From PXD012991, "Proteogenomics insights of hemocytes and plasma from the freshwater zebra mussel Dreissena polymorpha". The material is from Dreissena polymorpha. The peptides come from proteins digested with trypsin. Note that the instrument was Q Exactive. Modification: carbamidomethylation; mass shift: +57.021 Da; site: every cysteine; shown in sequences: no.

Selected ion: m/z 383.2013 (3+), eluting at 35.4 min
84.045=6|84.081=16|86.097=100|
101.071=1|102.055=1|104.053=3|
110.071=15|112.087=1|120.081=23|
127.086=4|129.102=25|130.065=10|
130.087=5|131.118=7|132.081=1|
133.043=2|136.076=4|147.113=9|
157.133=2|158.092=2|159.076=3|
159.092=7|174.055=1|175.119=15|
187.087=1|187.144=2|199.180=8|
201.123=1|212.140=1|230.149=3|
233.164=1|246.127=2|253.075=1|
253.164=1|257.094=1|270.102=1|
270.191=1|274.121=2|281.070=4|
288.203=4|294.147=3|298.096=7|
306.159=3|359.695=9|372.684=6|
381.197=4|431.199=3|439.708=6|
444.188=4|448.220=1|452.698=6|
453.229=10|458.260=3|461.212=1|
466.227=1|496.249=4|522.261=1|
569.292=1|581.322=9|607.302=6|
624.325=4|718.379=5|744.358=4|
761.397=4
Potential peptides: no reliable match